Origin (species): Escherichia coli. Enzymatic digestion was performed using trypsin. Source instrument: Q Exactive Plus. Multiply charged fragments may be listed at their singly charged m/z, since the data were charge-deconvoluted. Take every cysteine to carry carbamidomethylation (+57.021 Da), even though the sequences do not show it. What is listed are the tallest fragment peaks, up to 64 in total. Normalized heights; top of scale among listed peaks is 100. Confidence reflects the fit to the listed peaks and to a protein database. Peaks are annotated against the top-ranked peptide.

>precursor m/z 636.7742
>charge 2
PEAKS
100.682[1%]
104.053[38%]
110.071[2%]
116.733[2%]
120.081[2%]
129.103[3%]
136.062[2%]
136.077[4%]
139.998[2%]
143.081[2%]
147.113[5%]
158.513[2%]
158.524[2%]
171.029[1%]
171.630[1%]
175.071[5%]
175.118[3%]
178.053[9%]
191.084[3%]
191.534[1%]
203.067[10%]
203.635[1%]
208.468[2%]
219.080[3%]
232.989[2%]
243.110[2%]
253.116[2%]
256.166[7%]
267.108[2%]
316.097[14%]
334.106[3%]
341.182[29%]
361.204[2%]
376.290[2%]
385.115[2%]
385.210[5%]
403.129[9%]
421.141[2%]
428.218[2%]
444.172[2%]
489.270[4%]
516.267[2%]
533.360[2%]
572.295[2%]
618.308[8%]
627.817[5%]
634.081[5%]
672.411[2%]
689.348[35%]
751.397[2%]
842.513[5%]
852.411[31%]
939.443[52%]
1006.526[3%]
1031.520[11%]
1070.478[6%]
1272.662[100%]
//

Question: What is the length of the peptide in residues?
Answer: Residue count: 11.

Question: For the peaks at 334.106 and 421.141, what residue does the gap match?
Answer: With a residue mass of 87.032, serine (S) matches the gap of 87.035.

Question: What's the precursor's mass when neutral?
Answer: 1271.534 Da, the result of (m/z minus 1.00728) times 2.

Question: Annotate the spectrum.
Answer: 104.053 immonium M, 129.103 y1-H2O, 136.077 immonium Y, 147.113 y1, 175.071 a2, 191.084 internal-SM-CO, 203.067 b2, 219.080 internal-SM, 316.097 b3-H2O, 334.106 b3, 361.204 y3, 403.129 b4-H2O, 421.141 b4, 444.172 internal-AEQD, 489.270 y4, 618.308 y5, 689.348 y6, 852.411 y7, 939.443 y8, 1070.478 y9

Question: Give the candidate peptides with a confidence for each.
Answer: DSMSYAEQDVK
Confidence: firm
Competing matches: none

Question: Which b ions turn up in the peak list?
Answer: b2, b3 and b4.

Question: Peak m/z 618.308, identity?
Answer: m/z: 618.308 | Ion: y5 | Description: the last 5 residues (EQDVK), charge 1+

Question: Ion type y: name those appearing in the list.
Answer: y1, y3, y4, y5, y6, y7, y8 and y9.